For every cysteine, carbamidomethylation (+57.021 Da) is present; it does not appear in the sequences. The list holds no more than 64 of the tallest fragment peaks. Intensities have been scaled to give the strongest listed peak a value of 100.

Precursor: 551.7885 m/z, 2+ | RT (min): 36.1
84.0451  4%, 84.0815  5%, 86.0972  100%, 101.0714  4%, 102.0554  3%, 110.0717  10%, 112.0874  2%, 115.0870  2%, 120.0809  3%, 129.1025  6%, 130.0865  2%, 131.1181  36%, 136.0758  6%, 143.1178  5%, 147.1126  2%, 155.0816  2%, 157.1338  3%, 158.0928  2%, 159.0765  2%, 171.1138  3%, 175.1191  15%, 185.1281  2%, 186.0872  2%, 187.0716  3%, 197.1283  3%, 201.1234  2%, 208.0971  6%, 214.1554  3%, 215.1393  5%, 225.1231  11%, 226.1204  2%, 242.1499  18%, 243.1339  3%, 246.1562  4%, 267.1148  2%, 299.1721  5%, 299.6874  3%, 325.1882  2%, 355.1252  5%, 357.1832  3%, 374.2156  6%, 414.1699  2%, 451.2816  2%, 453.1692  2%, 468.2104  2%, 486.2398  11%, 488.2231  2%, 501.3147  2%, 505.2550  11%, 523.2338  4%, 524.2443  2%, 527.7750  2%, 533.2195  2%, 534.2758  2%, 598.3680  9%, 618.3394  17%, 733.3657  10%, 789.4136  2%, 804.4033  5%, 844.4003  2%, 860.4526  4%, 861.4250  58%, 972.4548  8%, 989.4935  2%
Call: LQGADLMQAR (99%)
PTMs: none
Monoisotopic mass: 1101.5601 Da
Precursor mass error: +2.1 ppm
Cleavages seen: 8 of 9
Species: Myxococcus xanthus
Residues whose order the peaks leave open: L1-Q2
Explained peaks: Imm-Q-17 at 84.0451; Imm-L/I at 86.0972; Imm-Q at 101.0714; Imm-R-17 at 112.0874; y1-17 at 158.0928; int(AD-28) at 159.0765; y1 at 175.1191; int(QG) at 186.0872; int(AD) at 187.0716; a2 at 214.1554; b2-17 at 225.1231; b2 at 242.1499; y2 at 246.1562; b3 at 299.1721; y3 at 374.2156; b5-17 at 468.2104; y9-18^2 at 486.2398; y4 at 505.2550; y5 at 618.3394; y6 at 733.3657; y7 at 804.4033; y8-17 at 844.4003; y8 at 861.4250; y9-17 at 972.4548

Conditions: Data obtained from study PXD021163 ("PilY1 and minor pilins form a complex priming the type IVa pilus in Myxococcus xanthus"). The analysed material came from Myxococcus xanthus DK 1622. Experimental condition: strain: DK1622 derivative. The digest was prepared with trypsin. Instrument used: Q Exactive.